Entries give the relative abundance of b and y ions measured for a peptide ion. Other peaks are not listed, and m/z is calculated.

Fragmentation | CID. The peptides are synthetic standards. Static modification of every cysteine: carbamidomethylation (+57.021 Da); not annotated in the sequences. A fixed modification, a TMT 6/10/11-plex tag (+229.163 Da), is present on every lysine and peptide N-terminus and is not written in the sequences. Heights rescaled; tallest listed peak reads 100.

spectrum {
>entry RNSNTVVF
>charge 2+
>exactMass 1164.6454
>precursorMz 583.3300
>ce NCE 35
m/z|I(rel) (%)|assignment
1000.574|5|b7
901.505|25|b6
802.437|6|b5
701.389|2|b4
500.314|96|b2
451.256|100|b6²⁺
401.722|33|b5²⁺
386.271|1|b1
351.198|4|b4²⁺
265.155|6|y2
}

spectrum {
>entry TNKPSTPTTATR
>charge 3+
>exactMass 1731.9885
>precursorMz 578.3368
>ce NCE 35
m/z|I(rel) (%)|assignment
1087.651|6|b6
931.484|76|y9
834.432|9|y8
802.519|15|b3
779.946|100|b11²⁺
747.400|12|y7
729.422|76|b10²⁺
701.896|50|y11²⁺
693.903|62|b9²⁺
646.352|65|y6
644.875|38|y10²⁺
643.379|35|b8²⁺
549.299|21|y5
544.329|94|b6²⁺
493.805|26|b5²⁺
466.246|3|y9²⁺
450.289|6|b4²⁺
448.251|6|y4
445.261|18|b2
401.763|97|b3²⁺
347.204|3|y3
331.218|15|b1
276.167|3|y2
175.119|21|y1
}

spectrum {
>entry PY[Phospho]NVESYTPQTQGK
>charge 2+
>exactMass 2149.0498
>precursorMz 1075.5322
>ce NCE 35
m/z|I(rel) (%)|assignment
1774.789|4|b13
1717.767|2|b12
1580.812|2|y12
1488.661|4|b10
1466.769|5|y11
1367.700|14|y10
1360.602|1|b9
1263.550|6|b8
1238.658|26|y9
1162.502|5|b7
1151.626|12|y8
999.439|6|b6
988.562|37|y7
912.407|30|b5
887.515|100|y6
790.910|2|y12²⁺
790.462|4|y5
783.364|17|b4
733.888|2|y11²⁺
684.296|9|b3
662.403|12|y4
570.253|3|b2
561.356|6|y3
433.297|10|y2
376.276|6|y1
}

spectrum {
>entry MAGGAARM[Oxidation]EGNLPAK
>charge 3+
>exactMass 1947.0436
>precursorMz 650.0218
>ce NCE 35
m/z|I(rel) (%)|assignment
828.514|67|y6
702.850|33|b12²⁺
560.776|33|b9²⁺
544.366|100|y3
}

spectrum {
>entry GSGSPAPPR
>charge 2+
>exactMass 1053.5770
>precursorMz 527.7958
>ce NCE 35
m/z|I(rel) (%)|assignment
880.473|5|b8
783.420|5|b7
768.400|7|y8
686.367|100|b6
681.368|8|y7
624.346|4|y6
615.330|2|b5
537.314|12|y5
518.277|51|b4
440.262|4|y4
431.245|5|b3
374.224|6|b2
369.224|16|y3
287.192|4|b1
272.172|4|y2
175.119|8|y1
}

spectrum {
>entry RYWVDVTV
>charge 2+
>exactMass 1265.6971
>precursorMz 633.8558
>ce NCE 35
m/z|I(rel) (%)|assignment
1048.578|5|b6
949.509|4|b5
834.482|2|b4
718.377|2|y6
575.316|25|b7²⁺
532.298|1|y5
524.792|12|b6²⁺
475.258|100|b5²⁺
417.745|3|b4²⁺
386.271|1|b1
219.134|2|y2
}

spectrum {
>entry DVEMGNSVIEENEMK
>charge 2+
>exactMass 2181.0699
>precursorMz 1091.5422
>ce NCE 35
m/z|I(rel) (%)|assignment
1837.887|18|y14
1806.809|26|b14
1738.819|18|y13
1675.768|36|b13
1609.776|59|y12
1546.726|12|b12
1478.736|61|y11
1432.683|23|b11
1421.714|24|y10
1307.671|46|y9
1303.640|69|b10
1220.639|45|y8
1174.598|77|b9
1121.571|96|y7
1061.513|89|b8
1008.487|100|y6
962.445|59|b7
879.444|66|y5
875.413|65|b6
869.913|2|y13²⁺
805.392|1|y12²⁺
761.370|35|b5
750.402|63|y4
704.349|59|b4
636.359|21|y3
573.308|90|b3
507.316|52|y2
444.266|19|b2
376.276|38|y1
345.197|32|b1
}

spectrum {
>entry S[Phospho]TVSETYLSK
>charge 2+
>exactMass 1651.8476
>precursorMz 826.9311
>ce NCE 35
m/z|I(rel) (%)|assignment
1277.586|4|b9
1256.694|71|y9
1190.554|30|b8
1155.646|21|y8
1077.470|15|b7
1056.578|98|y7
969.545|32|y6
914.407|10|b6
840.503|67|y5
813.359|46|b5
739.455|65|y4
684.317|10|b4
597.285|36|b3
578.327|5|y8²⁺
576.392|70|y3
498.216|15|b2
463.308|75|y2
420.755|3|y5²⁺
397.169|21|b1
376.276|100|y1
}

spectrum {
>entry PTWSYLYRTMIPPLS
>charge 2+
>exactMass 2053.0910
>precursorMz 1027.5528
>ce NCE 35
m/z|I(rel) (%)|assignment
1727.883|2|y14
1641.866|100|b11
1626.835|5|y13
1528.782|9|b10
1440.755|10|y12
1397.741|1|b9
1353.724|9|y11
1296.694|4|b8
1190.660|7|y10
1140.593|7|b7
1077.576|8|y9
977.529|12|b6
975.031|62|b14²⁺
918.489|16|b13²⁺
914.513|11|y8
869.963|37|b12²⁺
864.445|9|b5
821.437|79|b11²⁺
813.921|2|y13²⁺
764.895|55|b10²⁺
701.382|8|b4
699.374|9|b9²⁺
677.365|3|y11²⁺
657.364|2|y6
648.851|7|b8²⁺
614.350|5|b3
526.324|2|y5
428.271|5|b2
413.239|51|y4
316.187|3|y3
}

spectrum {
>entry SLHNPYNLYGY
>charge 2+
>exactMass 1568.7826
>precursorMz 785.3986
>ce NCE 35
m/z|I(rel) (%)|assignment
1168.631|6|b8
1140.511|1|y9
1055.547|7|b7
1003.452|4|y8
941.504|7|b6
889.409|14|y7
694.862|45|b10²⁺
681.388|40|b4
666.351|38|b9²⁺
629.293|4|y5
584.819|100|b8²⁺
570.759|9|y9²⁺
567.345|11|b3
528.277|47|b7²⁺
515.250|1|y4
471.256|4|b6²⁺
430.286|3|b2
402.166|3|y3
389.724|2|b5²⁺
}

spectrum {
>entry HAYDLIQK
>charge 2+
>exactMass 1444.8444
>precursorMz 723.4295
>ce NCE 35
m/z|I(rel) (%)|assignment
1079.630|76|y7
1070.583|33|b7
1008.593|67|y6
942.525|50|b6
845.529|43|y5
829.441|41|b5
730.502|85|y4
716.357|100|b4
617.418|43|y3
601.330|33|b3
535.795|4|b7²⁺
504.334|46|y2
471.766|2|b6²⁺
438.266|39|b2
415.224|4|b5²⁺
376.276|46|y1
367.229|39|b1
365.755|4|y4²⁺
358.682|4|b4²⁺
}

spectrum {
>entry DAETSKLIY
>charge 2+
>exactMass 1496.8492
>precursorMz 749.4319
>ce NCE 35
m/z|I(rel) (%)|assignment
1153.667|12|y8
1082.630|6|y7
953.587|14|y6
852.539|7|y5
765.507|3|y4
733.357|3|b5
658.895|100|b8²⁺
646.325|5|b4
602.353|88|b7²⁺
545.811|45|b6²⁺
545.277|15|b3
416.234|4|b2
345.197|11|b1
}